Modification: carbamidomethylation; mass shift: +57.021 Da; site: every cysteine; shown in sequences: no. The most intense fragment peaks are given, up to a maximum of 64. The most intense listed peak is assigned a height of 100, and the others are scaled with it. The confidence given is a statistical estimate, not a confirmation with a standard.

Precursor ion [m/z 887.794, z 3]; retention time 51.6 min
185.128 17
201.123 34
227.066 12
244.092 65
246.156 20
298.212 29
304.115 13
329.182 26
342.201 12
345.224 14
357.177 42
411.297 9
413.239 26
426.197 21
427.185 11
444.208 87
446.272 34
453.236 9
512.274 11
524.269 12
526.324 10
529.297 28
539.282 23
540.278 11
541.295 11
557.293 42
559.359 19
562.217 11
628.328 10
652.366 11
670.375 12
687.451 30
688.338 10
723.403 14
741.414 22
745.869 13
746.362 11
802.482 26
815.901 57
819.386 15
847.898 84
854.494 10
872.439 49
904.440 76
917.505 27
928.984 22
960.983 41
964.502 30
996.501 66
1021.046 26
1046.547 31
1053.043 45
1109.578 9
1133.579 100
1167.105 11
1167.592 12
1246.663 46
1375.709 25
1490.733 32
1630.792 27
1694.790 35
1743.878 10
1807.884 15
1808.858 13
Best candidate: SLQDIIAILGM[+15.9949]DELSEDDKLTVAR
Reliability: 0.99
Not ruled out: none found
Modifications: oxidation on M11
Formula: C113H193N29O42S
Calculated monoisotopic mass: 2660.3579 Da
Matched intensity: 91%
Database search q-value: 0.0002
Annotation: int. IA 185.128; b2 201.123; int. QD 244.092; y2 246.156; int. IIA 298.212; b3 329.182; int. DII 342.201; y3 345.224; int. LQD 357.177; int. IIAI 411.297; int. DIIA 413.239; b4-H2O 426.197; b4-NH3 427.185; b4 444.208; y4 446.272; a5 529.297; b5-H2O 539.282; b5 557.293; y5 559.359; b6-H2O 652.366; b6 670.375; y6 687.451; b7-H2O 723.403; b7 741.414; y13++ 745.869; y7 802.482; y15-CH4SO++ 815.901; y14++ 819.386; y15++ 847.898; b8 854.494; y16-CH4SO++ 872.439; y16++ 904.440; y8 917.505; y17-CH4SO++ 928.984; y17++ 960.983; y18-CH4SO++ 964.502; y18++ 996.501; y19-CH4SO++ 1021.046; y9 1046.547; y19++ 1053.043; y20++ 1109.578; y10 1133.579; y21++ 1167.105; y11 1246.663; y12 1375.709; y13 1490.733; y15-CH4SO 1630.792; y15 1694.790; y16-CH4SO 1743.878; y16 1807.884

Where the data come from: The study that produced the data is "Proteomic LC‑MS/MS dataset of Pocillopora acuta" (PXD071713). Origin (species): Pocillopora acuta. Experimental condition: material: whole larvae (pool of 10); time: stage 4 settler. The enzyme used for digestion was trypsin. Spectra were recorded on Q Exactive HF using HCD fragmentation.